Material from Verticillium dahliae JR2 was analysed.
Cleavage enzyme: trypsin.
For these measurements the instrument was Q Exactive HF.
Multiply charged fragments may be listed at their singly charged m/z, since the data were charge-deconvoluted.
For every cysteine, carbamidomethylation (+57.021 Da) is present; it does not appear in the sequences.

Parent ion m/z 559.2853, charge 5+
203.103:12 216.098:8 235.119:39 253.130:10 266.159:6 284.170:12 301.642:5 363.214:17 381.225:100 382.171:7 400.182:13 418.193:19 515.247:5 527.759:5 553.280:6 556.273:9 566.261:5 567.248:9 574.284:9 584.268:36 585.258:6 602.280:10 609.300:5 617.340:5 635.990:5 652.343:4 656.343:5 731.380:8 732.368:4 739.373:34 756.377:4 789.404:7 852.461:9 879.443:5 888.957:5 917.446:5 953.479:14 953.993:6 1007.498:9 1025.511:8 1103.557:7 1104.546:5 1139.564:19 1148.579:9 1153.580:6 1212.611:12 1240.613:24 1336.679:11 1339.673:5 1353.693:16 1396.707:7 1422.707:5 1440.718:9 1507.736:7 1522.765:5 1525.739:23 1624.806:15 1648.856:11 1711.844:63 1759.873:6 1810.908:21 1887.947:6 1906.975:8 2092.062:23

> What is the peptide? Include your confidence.
TTTNPSVSVEQASRPTFHISVGDPHK 0.99

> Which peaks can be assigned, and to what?
y3 at 381.225, internal PH at 235.119, b6-H2O at 584.268, y7 at 739.373, y19 at 2092.062, y21^2+ at 1139.564, b4 at 418.193, y3-H2O at 363.214, y17^2+ at 953.479, b4-H2O at 400.182, y2 at 284.170, b2 at 203.103, y15 at 1648.856, b6 at 602.280, y8 at 852.461, a6 at 574.284, b14-H2O at 1440.718, internal TN at 216.098, precursor^2+ at 1396.707, y14^2+ at 789.404, y17-H2O at 1887.947, y2-H2O at 266.159, b6-NH3 at 585.258, y5 at 553.280, y16-NH3 at 1759.873, y17^3+ at 635.990, b5 at 515.247, y16^2+ at 888.957, y6 at 652.343

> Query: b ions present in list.
b2, b4, b5 and b6.

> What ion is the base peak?
The signal at m/z 381.225 corresponds to y3, namely the last 3 residues (PHK), charge 1+.